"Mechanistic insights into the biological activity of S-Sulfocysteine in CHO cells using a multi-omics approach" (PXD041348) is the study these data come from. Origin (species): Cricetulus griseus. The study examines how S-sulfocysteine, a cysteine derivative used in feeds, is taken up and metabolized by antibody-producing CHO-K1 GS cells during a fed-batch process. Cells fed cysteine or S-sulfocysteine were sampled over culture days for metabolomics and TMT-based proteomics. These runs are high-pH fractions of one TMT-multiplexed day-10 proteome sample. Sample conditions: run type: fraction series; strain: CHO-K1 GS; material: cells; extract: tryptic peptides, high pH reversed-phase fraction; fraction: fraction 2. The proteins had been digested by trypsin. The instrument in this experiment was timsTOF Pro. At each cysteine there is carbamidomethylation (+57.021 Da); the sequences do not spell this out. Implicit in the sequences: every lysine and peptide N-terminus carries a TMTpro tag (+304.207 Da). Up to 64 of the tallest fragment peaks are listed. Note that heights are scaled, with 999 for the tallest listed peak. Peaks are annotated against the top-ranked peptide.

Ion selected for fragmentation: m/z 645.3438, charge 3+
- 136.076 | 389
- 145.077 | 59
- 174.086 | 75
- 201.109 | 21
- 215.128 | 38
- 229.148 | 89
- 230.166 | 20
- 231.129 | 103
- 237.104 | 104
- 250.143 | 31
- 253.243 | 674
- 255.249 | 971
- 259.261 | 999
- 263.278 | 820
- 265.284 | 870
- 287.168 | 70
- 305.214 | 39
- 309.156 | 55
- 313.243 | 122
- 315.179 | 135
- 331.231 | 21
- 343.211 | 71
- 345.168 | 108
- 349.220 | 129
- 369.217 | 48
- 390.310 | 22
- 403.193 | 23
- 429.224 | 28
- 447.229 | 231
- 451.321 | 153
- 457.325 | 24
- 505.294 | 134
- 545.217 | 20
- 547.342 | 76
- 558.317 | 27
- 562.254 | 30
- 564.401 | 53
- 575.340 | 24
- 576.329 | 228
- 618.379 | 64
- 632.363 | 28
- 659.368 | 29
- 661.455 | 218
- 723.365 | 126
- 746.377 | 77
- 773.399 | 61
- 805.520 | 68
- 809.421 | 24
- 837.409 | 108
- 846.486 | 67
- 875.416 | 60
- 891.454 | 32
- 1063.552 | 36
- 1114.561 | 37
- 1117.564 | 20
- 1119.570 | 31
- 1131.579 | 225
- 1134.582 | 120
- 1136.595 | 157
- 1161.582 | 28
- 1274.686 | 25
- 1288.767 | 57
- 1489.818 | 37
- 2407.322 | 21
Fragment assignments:
m/z 451.321: y1 +K
m/z 564.401: y2 +I
m/z 661.455: y3 +P
m/z 331.231: y3^2
m/z 505.294: b2 +AE
m/z 576.329: b3 +A
m/z 723.365: b4 +M(ox)
m/z 837.409: b5 +N
m/z 558.317: b3-H2O
m/z 659.368: b4-CH4SO
m/z 136.076: imm(Y)
m/z 305.214: whole tag
Possible identities:
  AEAM(ox)NYEGSPIK (99%)
Precursor error: -0.8 ppm
Matched intensity: 17%
Bonds covered: 7 of 11
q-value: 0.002
Peptide ends: one end was not made by the enzyme